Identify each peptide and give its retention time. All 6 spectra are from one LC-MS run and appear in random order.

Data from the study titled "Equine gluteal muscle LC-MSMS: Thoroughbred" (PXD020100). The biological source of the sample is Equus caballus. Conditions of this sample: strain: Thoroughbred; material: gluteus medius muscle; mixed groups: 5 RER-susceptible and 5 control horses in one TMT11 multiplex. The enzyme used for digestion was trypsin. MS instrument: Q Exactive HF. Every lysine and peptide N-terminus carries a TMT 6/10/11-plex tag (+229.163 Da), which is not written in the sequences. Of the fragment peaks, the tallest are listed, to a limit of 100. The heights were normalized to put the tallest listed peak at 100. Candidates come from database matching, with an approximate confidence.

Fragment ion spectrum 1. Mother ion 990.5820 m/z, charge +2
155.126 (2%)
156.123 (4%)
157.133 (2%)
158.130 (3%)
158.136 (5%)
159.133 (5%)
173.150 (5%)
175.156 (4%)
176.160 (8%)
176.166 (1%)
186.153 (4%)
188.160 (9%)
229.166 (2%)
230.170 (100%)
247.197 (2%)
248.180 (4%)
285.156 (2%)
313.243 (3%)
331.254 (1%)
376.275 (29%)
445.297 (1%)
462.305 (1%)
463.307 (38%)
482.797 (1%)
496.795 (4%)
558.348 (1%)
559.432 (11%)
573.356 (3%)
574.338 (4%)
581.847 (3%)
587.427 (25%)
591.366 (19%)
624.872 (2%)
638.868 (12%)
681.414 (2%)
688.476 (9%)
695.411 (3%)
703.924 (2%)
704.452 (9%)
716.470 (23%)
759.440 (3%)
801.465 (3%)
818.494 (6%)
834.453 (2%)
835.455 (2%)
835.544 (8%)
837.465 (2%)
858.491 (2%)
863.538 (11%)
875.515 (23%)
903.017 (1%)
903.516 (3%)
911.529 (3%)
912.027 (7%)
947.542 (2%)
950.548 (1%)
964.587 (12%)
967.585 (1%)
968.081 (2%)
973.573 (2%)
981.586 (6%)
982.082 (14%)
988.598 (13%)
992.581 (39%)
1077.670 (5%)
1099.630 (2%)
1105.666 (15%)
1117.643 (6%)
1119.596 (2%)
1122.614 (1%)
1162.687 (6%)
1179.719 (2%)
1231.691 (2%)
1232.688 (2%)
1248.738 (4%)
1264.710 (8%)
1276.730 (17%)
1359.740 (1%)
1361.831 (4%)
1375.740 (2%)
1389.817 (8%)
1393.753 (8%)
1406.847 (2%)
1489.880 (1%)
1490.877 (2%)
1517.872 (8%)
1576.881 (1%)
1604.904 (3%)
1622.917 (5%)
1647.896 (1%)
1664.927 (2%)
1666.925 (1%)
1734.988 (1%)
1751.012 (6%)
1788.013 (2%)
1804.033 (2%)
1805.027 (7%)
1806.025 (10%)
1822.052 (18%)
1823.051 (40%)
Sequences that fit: {"KEFEIGNLQSK": "99%"}
Peaks accounted for: 230.170 = tag ion; 285.156 = int IGN; 376.275 = y1; 445.297 = y2-H2O; 463.307 = y2; 559.432 = a1; 573.356 = y3-H2O; 574.338 = y3-NH3; 581.847 = b6++; 587.427 = b1; 591.366 = y3; 638.868 = b7++; 688.476 = a2; 695.411 = b8++; 704.452 = y4; 716.470 = b2; 759.440 = b9++; 801.465 = y5-NH3; 818.494 = y5; 835.544 = a3; 858.491 = y6-NH3; 863.538 = b3; 875.515 = y6; 964.587 = a4; 981.586 = precursor-H2O++; 982.082 = precursor-NH3++; 988.598 = y7; 992.581 = b4; 1077.670 = a5; 1099.630 = y8-H2O; 1105.666 = b5; 1117.643 = y8; 1162.687 = b6; 1248.738 = a7; 1264.710 = y9; 1276.730 = b7; 1375.740 = y10-H2O; 1389.817 = b8; 1393.753 = y10; 1489.880 = a9; 1490.877 = a9 isotope; 1517.872 = b9; 1604.904 = b10
RT: 67.7 min

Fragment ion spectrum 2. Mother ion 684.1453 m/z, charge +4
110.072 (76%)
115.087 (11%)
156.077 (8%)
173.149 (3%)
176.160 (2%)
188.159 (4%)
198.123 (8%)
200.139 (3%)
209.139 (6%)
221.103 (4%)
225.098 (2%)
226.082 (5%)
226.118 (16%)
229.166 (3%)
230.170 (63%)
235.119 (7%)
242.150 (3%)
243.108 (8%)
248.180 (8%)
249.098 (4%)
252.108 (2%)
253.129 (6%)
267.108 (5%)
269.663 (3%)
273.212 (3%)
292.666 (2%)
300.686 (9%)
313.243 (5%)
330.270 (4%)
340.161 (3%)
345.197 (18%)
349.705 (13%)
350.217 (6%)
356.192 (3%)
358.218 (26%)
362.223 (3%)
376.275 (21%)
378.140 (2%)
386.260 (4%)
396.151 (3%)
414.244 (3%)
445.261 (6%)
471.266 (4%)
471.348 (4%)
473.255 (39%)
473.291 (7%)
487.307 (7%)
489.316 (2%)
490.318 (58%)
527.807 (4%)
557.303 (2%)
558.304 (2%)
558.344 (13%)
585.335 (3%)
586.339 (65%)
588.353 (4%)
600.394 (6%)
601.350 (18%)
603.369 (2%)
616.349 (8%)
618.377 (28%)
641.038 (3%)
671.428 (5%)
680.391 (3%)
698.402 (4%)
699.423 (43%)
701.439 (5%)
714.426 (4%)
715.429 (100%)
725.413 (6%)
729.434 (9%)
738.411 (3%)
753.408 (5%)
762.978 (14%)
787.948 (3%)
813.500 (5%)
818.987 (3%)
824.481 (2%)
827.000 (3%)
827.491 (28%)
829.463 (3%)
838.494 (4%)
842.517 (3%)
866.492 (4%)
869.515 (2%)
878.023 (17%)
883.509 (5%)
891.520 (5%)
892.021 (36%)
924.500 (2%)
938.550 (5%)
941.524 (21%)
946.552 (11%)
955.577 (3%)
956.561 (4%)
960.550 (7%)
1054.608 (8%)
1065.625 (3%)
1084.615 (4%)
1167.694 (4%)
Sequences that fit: {"DQLIQNLLKEEHVPQNK": "99%"}
Peaks accounted for: 110.072 = imm. H; 198.123 = int PQ-CO; 226.118 = int PQ; 230.170 = tag ion; 242.150 = int QL; 243.108 = int QN; 249.098 = int EH-H2O; 267.108 = int EH; 340.161 = int PQN; 345.197 = b1; 349.705 = y4-NH3++; 356.192 = int IQN; 358.218 = y4++; 376.275 = y1; 378.140 = int EEH-H2O; 396.151 = int EEH; 445.261 = a2; 471.348 = int LK; 473.255 = b2; 473.291 = y2-NH3; 487.307 = int KE; 490.318 = y2; 558.344 = a3; 586.339 = b3; 600.394 = int LKE; 601.350 = y3-NH3; 616.349 = int KEE; 618.377 = y3; 671.428 = a4; 698.402 = y4-NH3; 699.423 = b4; 715.429 = y4; 729.434 = int LKEE; 753.408 = int KEEH; 762.978 = b9++; 818.987 = b10-NH3++; 883.509 = b11-NH3++; 892.021 = b11++; 924.500 = b6-NH3; 941.524 = b6; 960.550 = b12++; 1054.608 = b7; 1065.625 = y14-H2O++; 1167.694 = b8
RT: 79.5 min

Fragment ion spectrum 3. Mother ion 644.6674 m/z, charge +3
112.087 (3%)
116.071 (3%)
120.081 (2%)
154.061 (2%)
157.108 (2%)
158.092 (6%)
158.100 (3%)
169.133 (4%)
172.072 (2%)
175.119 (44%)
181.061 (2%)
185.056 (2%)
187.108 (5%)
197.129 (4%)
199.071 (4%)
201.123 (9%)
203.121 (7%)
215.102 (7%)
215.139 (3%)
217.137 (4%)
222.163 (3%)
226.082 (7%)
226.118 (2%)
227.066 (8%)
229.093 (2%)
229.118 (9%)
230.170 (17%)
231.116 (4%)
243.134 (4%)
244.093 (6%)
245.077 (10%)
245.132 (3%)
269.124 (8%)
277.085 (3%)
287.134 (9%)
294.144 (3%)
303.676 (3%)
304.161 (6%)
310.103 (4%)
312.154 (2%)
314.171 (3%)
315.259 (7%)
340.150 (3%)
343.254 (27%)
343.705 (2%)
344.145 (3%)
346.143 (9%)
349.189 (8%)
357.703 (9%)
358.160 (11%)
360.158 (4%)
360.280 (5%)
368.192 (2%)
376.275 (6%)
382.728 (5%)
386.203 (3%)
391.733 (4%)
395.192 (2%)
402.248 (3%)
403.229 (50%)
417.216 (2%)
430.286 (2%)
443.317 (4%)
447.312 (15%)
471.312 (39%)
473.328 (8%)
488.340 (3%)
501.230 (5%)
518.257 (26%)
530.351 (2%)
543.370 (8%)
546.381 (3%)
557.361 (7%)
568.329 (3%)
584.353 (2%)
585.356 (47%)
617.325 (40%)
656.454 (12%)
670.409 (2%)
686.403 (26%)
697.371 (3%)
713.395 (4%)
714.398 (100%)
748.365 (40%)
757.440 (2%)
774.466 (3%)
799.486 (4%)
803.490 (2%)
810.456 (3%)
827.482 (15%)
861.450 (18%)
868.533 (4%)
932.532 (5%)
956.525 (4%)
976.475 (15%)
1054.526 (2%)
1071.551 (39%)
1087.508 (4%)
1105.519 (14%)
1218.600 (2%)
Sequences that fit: {"LQNEIEDLMVDVER": "99%"}
Peaks accounted for: 112.087 = imm. R-NH3; 157.108 = y1-H2O; 158.092 = y1-NH3; 175.119 = y1; 187.108 = int VD-CO; 201.123 = int DL-CO; 203.121 = int MV-CO; 215.102 = int VD; 215.139 = int EI-CO; 217.137 = int LM-CO; 226.082 = int NE-H2O; 227.066 = int ED-H2O; 229.118 = int DL; 230.170 = tag ion; 231.116 = int MV; 243.134 = int EI; 244.093 = int NE; 245.077 = int ED; 245.132 = int LM; 287.134 = y2-NH3; 304.161 = y2; 314.171 = int VDV; 315.259 = a1; 340.150 = int IED-H2O; 343.254 = b1; 344.145 = int DVE; 346.143 = int MVD; 358.160 = int IED; 360.158 = int DLM; 386.203 = y3-NH3; 403.229 = y3; 443.317 = a2; 471.312 = b2; 501.230 = y4-NH3; 518.257 = y4; 557.361 = a3; 568.329 = b3-NH3; 585.356 = b3; 617.325 = y5; 686.403 = a4; 697.371 = b4-NH3; 714.398 = b4; 748.365 = y6; 799.486 = a5; 810.456 = b5-NH3; 827.482 = b5; 861.450 = y7; 956.525 = b6; 976.475 = y8; 1054.526 = b7-NH3; 1071.551 = b7; 1087.508 = y9-H2O; 1105.519 = y9; 1218.600 = y10
RT: 112.9 min

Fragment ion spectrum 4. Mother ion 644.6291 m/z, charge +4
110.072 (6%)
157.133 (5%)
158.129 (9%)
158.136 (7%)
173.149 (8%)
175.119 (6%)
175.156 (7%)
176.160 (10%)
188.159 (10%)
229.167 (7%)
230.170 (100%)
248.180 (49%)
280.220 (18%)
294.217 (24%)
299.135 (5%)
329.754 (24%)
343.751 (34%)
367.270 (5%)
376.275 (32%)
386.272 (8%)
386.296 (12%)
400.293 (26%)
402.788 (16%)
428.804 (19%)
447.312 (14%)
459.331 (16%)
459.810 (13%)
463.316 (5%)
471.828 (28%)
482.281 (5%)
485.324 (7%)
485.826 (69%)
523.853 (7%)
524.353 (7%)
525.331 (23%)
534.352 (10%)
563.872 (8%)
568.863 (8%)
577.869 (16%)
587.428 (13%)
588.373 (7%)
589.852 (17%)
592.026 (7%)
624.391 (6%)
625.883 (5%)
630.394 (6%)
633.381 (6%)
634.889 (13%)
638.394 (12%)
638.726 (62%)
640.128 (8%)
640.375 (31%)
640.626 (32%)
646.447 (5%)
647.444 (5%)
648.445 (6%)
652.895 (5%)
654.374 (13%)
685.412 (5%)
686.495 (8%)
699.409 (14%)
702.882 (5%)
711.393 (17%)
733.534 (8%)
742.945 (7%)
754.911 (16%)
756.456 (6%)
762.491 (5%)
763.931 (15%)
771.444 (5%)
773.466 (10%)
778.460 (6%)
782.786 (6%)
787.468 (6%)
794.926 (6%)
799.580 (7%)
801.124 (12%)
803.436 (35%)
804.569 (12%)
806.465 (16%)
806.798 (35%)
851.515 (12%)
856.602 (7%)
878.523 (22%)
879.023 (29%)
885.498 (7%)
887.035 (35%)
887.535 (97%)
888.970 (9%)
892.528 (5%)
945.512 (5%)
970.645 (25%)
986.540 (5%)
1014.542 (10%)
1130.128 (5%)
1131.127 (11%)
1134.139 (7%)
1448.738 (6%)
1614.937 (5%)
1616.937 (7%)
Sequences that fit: {"KVLGNPSNEEMNAKK": "99%"}
Peaks accounted for: 230.170 = tag ion; 294.217 = b1++; 299.135 = int NPS; 343.751 = b2++; 367.270 = y2++; 376.275 = y1; 400.293 = b3++; 402.788 = y3++; 428.804 = b4++; 459.810 = y4++; 485.826 = b5++; 525.331 = y5++; 534.352 = b6++; 568.863 = b7-H2O++; 577.869 = b7++; 587.428 = b1; 589.852 = y6++; 625.883 = b8-H2O++; 634.889 = b8++; 640.128 = precursor-H2O++++; 640.375 = precursor-NH3++++; 640.626 = precursor-NH3++++ isotope; 654.374 = y7++; 686.495 = b2; 699.409 = b9++; 702.882 = y8-NH3++; 711.393 = y8++; 733.534 = y2; 754.911 = y9++; 763.931 = b10++; 794.926 = y10-NH3++; 799.580 = b3; 803.436 = y10++; 804.569 = y3; 856.602 = b4; 888.970 = y12++; 945.512 = y13++; 970.645 = b5; 986.540 = y14-NH3++
RT: 49.1 min

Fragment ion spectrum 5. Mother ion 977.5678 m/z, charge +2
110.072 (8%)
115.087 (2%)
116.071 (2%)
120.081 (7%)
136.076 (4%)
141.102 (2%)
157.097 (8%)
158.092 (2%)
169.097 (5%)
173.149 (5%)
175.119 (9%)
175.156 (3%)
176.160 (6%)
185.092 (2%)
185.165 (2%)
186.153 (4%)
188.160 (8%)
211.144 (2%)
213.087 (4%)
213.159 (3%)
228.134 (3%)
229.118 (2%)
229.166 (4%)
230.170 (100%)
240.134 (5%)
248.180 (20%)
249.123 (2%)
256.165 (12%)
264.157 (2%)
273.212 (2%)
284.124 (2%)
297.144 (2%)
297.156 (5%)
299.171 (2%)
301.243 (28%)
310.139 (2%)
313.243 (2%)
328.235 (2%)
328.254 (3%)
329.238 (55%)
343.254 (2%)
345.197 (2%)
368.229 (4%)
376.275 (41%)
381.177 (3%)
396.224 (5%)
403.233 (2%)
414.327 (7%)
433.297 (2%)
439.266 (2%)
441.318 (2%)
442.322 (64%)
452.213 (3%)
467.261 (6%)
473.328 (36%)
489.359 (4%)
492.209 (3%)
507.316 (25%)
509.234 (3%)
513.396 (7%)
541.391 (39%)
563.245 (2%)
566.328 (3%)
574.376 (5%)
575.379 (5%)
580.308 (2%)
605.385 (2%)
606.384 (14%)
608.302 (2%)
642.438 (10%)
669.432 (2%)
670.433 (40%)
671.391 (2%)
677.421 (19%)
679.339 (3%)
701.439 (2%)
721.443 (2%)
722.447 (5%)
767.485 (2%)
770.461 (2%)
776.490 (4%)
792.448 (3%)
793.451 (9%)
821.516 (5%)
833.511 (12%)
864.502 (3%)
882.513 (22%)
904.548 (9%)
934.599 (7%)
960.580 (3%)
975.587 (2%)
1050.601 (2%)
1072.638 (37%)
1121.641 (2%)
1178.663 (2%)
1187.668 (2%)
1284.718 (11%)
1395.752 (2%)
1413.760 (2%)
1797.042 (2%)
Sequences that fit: {"VLVEPDPAAGVAVMK": "99%"}
Peaks accounted for: 141.102 = int PA-CO; 157.097 = int GV; 169.097 = int PA; 185.092 = int PD-CO; 185.165 = int LV-CO; 213.087 = int PD; 213.159 = int LV; 228.134 = int AGV; 229.118 = int VE; 230.170 = tag ion; 240.134 = int PAA; 284.124 = int DPA; 297.156 = int PAAG; 299.171 = int AAGV; 301.243 = a1; 310.139 = int PDP; 329.238 = b1; 376.275 = y1; 381.177 = int PDPA; 396.224 = int PAAGV; 414.327 = a2; 442.322 = b2; 452.213 = int PDPAA; 467.261 = int PAAGVA; 507.316 = y2; 509.234 = int PDPAAG; 513.396 = a3; 541.391 = b3; 606.384 = y3; 642.438 = a4; 670.433 = b4; 677.421 = y4; 767.485 = b5; 776.490 = y5; 833.511 = y6; 864.502 = b6-H2O; 882.513 = b6; 904.548 = y7; 975.587 = y8; 1050.601 = b8; 1072.638 = y9; 1121.641 = b9; 1178.663 = b10; 1187.668 = y10; 1284.718 = y11; 1395.752 = y12-H2O; 1413.760 = y12
RT: 93.3 min

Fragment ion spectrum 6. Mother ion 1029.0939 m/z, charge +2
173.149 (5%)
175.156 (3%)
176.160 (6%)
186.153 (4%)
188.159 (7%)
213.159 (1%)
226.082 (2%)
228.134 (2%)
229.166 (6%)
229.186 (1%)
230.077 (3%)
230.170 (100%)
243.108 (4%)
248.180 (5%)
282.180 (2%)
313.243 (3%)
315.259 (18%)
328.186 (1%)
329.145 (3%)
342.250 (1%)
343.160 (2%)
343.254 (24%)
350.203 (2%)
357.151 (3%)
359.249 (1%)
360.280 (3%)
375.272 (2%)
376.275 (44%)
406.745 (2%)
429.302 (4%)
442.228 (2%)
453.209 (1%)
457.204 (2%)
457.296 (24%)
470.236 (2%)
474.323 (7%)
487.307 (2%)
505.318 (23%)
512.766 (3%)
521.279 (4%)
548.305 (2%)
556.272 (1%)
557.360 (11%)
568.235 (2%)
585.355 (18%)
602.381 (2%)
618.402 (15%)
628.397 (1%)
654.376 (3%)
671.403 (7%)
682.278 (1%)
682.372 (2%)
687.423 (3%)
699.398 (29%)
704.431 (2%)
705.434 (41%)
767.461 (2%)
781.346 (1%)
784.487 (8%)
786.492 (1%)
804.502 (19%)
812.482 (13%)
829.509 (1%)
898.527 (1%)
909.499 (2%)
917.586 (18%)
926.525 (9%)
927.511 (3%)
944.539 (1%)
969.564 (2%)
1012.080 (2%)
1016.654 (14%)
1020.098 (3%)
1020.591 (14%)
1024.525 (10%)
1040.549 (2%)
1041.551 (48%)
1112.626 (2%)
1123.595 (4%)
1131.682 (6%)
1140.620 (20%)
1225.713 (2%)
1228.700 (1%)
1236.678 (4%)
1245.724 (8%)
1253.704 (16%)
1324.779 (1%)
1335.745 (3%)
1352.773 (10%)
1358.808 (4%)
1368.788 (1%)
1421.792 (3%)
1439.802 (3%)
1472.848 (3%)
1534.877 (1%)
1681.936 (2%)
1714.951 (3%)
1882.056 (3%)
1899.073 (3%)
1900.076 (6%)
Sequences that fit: {"LNQNLNDVLVSLEK": "99%"}
Peaks accounted for: 213.159 = int VL; 228.134 = int NL; 230.077 = int ND; 230.170 = tag ion; 243.108 = int NQ; 315.259 = a1; 328.186 = int DVL; 329.145 = int NDV; 343.160 = int LND; 343.254 = b1; 357.151 = int NQN; 359.249 = y1-NH3; 376.275 = y1; 429.302 = a2; 442.228 = int LNDV; 457.204 = int NLND; 457.296 = b2; 470.236 = int NQNL; 487.307 = y2-H2O; 505.318 = y2; 557.360 = a3; 585.355 = b3; 618.402 = y3; 671.403 = a4; 682.372 = b4-NH3; 687.423 = y4-H2O; 699.398 = b4; 705.434 = y4; 784.487 = a5; 786.492 = y5-H2O; 804.502 = y5; 812.482 = b5; 898.527 = a6; 909.499 = b6-NH3; 917.586 = y6; 926.525 = b6; 1016.654 = y7; 1020.098 = precursor-H2O++; 1020.591 = precursor-NH3++; 1024.525 = b7-NH3; 1041.551 = b7; 1112.626 = a8; 1123.595 = b8-NH3; 1131.682 = y8; 1140.620 = b8; 1225.713 = a9; 1228.700 = y9-NH3; 1236.678 = b9-NH3; 1245.724 = y9; 1253.704 = b9; 1324.779 = a10; 1335.745 = b10-NH3; 1352.773 = b10; 1358.808 = y10; 1421.792 = b11-H2O; 1439.802 = b11; 1472.848 = y11; 1534.877 = b12-H2O; 1681.936 = b13; 1714.951 = y13
RT: 105.1 min